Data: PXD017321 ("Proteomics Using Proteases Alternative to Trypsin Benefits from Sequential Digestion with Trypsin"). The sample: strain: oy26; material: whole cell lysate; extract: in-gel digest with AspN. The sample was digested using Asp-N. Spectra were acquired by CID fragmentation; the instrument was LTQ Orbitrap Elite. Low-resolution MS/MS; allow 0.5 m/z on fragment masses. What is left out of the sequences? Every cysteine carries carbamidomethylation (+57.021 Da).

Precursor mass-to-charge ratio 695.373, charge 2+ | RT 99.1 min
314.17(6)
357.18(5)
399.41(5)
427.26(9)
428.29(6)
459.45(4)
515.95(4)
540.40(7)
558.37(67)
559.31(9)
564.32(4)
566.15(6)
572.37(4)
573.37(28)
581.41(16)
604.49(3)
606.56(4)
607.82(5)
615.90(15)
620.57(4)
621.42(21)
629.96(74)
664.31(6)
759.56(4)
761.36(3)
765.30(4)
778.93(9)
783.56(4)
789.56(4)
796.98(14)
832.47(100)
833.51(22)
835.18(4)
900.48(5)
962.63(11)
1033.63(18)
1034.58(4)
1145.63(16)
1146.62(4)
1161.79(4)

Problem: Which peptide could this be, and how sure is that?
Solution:
  DIQAPHGIPTDLL: very strong

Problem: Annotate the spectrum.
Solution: 357.18 b3+ | 428.29 b4+ | 540.40 y5-H2O+ | 558.37 y5+ | 559.31 y5+ 13C | 572.37 y11-H2O++ | 573.37 b11++ | 581.41 y11++ | 629.96 b12++ | 832.47 b8+ | 833.51 b8+ 13C | 962.63 y9+ | 1033.63 y10+ | 1034.58 y10+ 13C | 1145.63 b11+ | 1146.62 b11+ 13C | 1161.79 y11+

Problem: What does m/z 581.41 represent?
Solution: Ion y11++ is the peak at m/z 581.41: the last 11 residues (QAPHGIPTDLL), charge 2+.

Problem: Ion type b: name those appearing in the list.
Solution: b3, b4, b8, b11 and b12.

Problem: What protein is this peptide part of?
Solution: RuvB-like helicase 1 (rvb1, Q9C0X6), residues 344 to 356.

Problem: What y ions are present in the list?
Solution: y5, y9, y10 and y11.